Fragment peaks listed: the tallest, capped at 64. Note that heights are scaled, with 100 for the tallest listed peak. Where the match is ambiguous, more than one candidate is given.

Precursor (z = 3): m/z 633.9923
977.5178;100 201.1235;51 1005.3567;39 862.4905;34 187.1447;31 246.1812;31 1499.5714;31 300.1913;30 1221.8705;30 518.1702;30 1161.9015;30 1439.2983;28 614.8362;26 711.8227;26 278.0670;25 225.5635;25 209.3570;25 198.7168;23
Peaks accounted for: y2 = 246.1812, y8 = 862.4905, y9 = 977.5178, b2 = 201.1235, b3 = 300.1913
Likeliest peptide: SLVMYESLDSTTDVIVK
Confidence: 0.90
Could also be: none found
Molecular formula: C83H138N18O30S | Share of listed intensity explained: 40% | Bonds covered: 5 of 16 | Protein: Nucleoporin NUP82 (NUP82, P40368) | Location: 230-246

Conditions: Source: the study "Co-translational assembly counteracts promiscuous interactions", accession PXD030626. Species of origin: Saccharomyces cerevisiae. Recorded for this sample: material: affinity pull-down eluate. Enzymatic digestion was performed using trypsin. These spectra were measured on Orbitrap Fusion Lumos. Fragment peaks have been charge-reduced to 1+ wherever their charge could be determined.